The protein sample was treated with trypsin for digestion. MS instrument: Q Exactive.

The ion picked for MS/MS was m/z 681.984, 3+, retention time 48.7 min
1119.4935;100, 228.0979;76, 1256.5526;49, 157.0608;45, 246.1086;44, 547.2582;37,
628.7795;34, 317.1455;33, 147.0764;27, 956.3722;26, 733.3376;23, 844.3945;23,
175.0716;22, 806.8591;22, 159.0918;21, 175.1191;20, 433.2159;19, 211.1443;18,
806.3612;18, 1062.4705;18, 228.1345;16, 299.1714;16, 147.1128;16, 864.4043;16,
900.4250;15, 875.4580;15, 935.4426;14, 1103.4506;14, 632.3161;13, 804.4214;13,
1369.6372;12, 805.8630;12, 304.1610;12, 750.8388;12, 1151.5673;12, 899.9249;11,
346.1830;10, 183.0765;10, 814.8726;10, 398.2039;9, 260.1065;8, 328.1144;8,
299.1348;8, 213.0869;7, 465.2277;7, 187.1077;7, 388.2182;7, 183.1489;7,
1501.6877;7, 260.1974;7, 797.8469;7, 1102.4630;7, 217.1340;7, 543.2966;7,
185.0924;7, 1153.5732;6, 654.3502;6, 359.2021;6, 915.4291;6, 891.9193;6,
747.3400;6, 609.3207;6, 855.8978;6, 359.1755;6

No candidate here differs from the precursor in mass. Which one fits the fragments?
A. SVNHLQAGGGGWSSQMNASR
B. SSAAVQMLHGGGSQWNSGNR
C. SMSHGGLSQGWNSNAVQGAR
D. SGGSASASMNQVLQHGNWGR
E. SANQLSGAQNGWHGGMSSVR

B, namely SSAAVQMLHGGGSQWNSGNR. A count of matched b and y ions gives 4 for A, 18 for B, 1 for C, 1 for D and 2 for E.

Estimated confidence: 99%
Interpreted peaks:
147.08	a2
157.06	b2-H2O
159.09	imm W
175.07	b2
175.12	y1
228.10	b3-H2O
228.13	internal-VQ
246.11	b3
260.11	internal-QM
299.13	b4-H2O
299.17	internal-AVQ
317.15	b4
346.18	y3
359.18	internal-VQM
398.20	b5-H2O
433.22	y4
547.26	y5
628.78	y12²⁺
733.34	y6
750.84	y14²⁺
805.86	y15-H2O²⁺
806.36	y15-H2O²⁺ iso1
806.86	y15-H2O²⁺ iso2
814.87	y15²⁺
855.90	y16-NH3²⁺
864.40	y16²⁺
899.92	y17²⁺
900.43	y17²⁺ iso1
935.44	y18²⁺
1062.47	y10
1102.46	y11-NH3
1119.49	y11
1256.55	y12
1369.64	y13